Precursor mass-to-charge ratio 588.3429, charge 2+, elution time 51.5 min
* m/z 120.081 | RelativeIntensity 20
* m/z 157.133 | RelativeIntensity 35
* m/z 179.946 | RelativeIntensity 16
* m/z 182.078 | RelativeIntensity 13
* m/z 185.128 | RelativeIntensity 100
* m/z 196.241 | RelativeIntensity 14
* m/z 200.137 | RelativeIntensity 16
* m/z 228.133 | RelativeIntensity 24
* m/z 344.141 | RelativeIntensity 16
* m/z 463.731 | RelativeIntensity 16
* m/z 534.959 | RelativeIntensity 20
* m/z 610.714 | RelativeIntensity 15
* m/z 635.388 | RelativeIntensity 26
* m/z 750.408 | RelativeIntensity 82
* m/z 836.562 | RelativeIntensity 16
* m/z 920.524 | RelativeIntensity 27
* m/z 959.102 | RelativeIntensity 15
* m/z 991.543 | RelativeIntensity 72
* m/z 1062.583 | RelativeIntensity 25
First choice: IAAGIDFSLIR (99%)
Mass error: +0.2 ppm | Explained intensity: 68% | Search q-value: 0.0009 | From protein: Probable murein peptide carboxypeptidase (ykfA, O34851) | Taxon: Bacillus subtilis | Measured neutral mass: 1174.671 Da | Residues the ladder does not order: G4-I5, F7-R11
Peak identities:
120.081  immonium F
157.133  a(2)
185.128  b(2)
635.388  y(5)
750.408  y(6)
920.524  y(8)
991.543  y(9)
1062.583  y(10)

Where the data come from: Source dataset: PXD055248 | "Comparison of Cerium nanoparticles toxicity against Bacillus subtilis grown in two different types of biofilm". Source organism: Bacillus subtilis. Sample details: strain: NCIB3610. Digested with trypsin. Source instrument: Q Exactive.